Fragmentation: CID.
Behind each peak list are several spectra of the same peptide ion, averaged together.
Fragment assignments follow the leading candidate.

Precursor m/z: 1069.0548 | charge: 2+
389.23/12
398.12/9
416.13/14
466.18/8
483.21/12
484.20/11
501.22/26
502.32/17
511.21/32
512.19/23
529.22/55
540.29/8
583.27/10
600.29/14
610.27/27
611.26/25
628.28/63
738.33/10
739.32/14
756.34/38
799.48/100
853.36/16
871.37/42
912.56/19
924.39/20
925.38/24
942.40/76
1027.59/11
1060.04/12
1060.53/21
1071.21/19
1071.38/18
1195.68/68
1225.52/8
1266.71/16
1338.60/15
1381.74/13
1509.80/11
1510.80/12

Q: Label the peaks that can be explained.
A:
mz,ion
389.23,y3 +ELK
502.32,y4 +L
799.48,y7 +PSL
912.56,y8 +I
1027.59,y9 +D
1195.68,y11 +PA
1266.71,y12 +A
1381.74,y13 +D
1509.80,y14 +Q
416.13,b4
529.22,b5 +I
628.28,b6 +V
756.34,b7 +Q
871.37,b8 +D
942.40,b9 +A
1225.52,b12 +PAD
1338.60,b13 +I
398.12,b4-H2O
511.21,b5-H2O
512.19,b5-NH3
610.27,b6-H2O
611.26,b6-NH3
738.33,b7-H2O
739.32,b7-NH3
853.36,b8-H2O
924.39,b9-H2O
925.38,b9-NH3
501.22,a5
600.29,a6
1060.04,p-H2O 2+
1060.53,p-NH3 2+
540.29,internal PSLLE
1510.80,y14 isotope

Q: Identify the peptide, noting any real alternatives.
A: EGDNIVQDAPADIPSLLELK (firm, 99%)

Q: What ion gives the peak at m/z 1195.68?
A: Peak m/z 1195.68 -> y11: the last 11 residues (PADIPSLLELK), charge 1+.

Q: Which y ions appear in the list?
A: y3, y4, y7, y8, y9, y11, y12, y13 and y14.

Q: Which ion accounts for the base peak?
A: The ion at m/z 799.48 is y7, corresponding to the last 7 residues (PSLLELK), charge 1+.